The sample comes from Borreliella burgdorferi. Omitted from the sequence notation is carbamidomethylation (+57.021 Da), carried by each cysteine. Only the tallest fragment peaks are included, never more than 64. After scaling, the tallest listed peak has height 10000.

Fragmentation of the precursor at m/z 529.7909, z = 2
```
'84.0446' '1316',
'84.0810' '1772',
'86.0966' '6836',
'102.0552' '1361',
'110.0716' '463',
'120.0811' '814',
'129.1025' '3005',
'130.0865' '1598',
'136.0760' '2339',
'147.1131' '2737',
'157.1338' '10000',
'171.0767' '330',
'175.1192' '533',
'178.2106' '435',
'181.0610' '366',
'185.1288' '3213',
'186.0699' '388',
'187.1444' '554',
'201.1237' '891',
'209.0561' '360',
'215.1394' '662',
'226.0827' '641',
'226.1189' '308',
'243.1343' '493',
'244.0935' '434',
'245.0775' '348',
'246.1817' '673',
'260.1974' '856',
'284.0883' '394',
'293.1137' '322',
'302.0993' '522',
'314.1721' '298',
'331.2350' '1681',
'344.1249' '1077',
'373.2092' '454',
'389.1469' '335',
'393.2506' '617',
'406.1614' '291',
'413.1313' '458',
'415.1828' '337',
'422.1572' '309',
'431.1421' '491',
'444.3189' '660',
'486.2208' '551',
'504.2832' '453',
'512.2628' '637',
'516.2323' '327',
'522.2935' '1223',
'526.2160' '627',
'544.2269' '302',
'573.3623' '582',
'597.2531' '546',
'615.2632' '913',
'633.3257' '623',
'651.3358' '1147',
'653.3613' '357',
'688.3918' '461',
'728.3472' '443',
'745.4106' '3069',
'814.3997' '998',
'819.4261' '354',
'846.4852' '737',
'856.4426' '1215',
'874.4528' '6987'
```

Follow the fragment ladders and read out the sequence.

For the precursor at m/z 529.7909 in charge state 2+, the neutral mass is 1057.567 Da.

y ladder, read from the C-terminal end, beginning with water plus a proton (19.018):
y1 147.1131: +128.0953 = K
y2 260.1974: +113.0843 = L/I
y3 331.2350: +71.0376 = A
y4 444.3189: +113.0839 = L/I
y5 573.3623: +129.0434 = E
y6 688.3918: +115.0295 = possibly D
y7 745.4106: +57.0188 = G
y8 874.4528: +129.0422 = E
Whole peptide (MH+) minus the last y ion: 184.12 = possibly A + L/I (order not shown)

Stepping through the b ions from the N-terminus, beginning from a proton (1.007):
b2 185.1288: +184.1215 = possibly A + L/I (order not shown)
b3 314.1721: +129.0433 = E
b5 486.2208: +172.0487 = possibly D + G (order not shown)
b6 615.2632: +129.0424 = E
b7 728.3472: +113.0840 = L/I
What remains between the final b ion and the whole peptide (MH+, less water)? 312.22 = possibly R + R

From these steps alone: <184.1215>EG<115.0295>ELALK. Any L could be I.

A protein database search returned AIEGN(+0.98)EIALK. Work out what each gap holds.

The gap of 184.1215 is AI, calculated 184.121.
The gap of 115.0295 is N(+0.98), calculated 115.027.
The whole peptide comes to 1057.566 Da, against 1057.567 measured.

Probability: 99%
Peak labels:
147.1131	y1 +K
260.1974	y2 +L
331.2350	y3 +A
444.3189	y4 +I
573.3623	y5 +E
688.3918	y6 +N(+0.98)
745.4106	y7 +G
373.2092	y7++
874.4528	y8 +E
185.1288	b2 +AI
314.1721	b3 +E
486.2208	b5 +GN(+0.98)
615.2632	b6 +E
728.3472	b7 +I
129.1025	y1-H2O
130.0865	y1-NH3
856.4426	y8-H2O
597.2531	b6-H2O
157.1338	a2
215.1394	internal IE-CO
243.1343	internal IE
245.0775	internal N(+0.98)E
284.0883	internal EGN(+0.98)-H2O
302.0993	internal EGN(+0.98)
415.1828	internal IEGN(+0.98)
431.1421	internal EGN(+0.98)E
84.0446	Imm-E-H2O
84.0810	Imm-K-NH3
86.0966	Imm-L/I
102.0552	Imm-E